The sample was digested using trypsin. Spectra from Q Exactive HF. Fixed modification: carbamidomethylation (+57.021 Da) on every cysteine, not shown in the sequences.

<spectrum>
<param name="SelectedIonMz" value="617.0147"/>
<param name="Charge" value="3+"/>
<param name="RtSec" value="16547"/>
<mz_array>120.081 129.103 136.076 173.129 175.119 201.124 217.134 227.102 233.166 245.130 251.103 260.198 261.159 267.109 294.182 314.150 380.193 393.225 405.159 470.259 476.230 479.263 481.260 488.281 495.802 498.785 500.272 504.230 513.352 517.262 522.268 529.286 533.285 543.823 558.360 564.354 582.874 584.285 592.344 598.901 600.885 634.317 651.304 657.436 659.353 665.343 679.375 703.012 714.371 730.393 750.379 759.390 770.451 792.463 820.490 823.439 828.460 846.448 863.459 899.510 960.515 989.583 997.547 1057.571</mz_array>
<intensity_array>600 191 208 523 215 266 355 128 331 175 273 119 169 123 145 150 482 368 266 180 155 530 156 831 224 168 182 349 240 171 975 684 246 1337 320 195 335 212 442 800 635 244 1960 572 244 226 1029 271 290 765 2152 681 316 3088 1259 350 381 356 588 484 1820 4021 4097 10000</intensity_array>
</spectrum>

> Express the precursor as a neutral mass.
1848.022 Da, found by subtracting 1.00728 from the m/z and multiplying the difference by 3.

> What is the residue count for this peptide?
A total of 16 residues.

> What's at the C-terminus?
The residue is arginine (R).

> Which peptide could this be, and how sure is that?
SIVLEHLPPLVEEAFR (99%)

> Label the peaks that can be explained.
{"y1": 175.119, "y3": 393.225, "y4": 522.268, "y5": 651.304, "y6": 750.379, "y7": 863.459, "y8": 960.515, "y9": 1057.571, "y9²⁺": 529.286, "b2": 201.124, "b6": 679.375, "b7": 792.463, "a2": 173.129, "internal-EH": 267.109, "internal-LEH": 380.193, "internal-VLEH": 479.263, "immonium F": 120.081}